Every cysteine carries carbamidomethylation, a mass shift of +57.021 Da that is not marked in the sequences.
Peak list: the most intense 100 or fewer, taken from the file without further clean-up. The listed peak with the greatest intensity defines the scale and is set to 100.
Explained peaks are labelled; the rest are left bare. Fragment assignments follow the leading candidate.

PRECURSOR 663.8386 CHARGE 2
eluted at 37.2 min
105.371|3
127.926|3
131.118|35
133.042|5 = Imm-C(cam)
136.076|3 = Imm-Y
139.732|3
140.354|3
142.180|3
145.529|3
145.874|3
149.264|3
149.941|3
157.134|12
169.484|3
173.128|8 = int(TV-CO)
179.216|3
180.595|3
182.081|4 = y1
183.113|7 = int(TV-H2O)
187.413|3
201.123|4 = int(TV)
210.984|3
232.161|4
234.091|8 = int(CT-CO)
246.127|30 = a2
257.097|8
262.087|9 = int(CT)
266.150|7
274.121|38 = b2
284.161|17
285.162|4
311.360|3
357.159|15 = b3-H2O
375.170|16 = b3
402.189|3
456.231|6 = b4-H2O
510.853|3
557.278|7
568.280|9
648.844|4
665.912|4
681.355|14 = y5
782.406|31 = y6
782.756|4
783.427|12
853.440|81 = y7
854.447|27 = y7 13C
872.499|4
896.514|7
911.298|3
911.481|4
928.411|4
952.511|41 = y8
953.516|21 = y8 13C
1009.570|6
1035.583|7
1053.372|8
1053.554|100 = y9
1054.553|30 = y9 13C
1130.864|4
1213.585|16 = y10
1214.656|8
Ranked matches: {"LCTVATLRETY": "near certain"}
Elemental formula: C57H95N15O19S
Precursor error: -1.7 ppm
Intensity explained: 69%
Bonds covered: 7 of 10
Source protein: Albumin (ALB, P02768)
Residues: 98-108
Taxon: Homo sapiens
Order taken from the database: L7-T10

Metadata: The sample material stems from Homo sapiens. The technique used to fragment the peptides was HCD.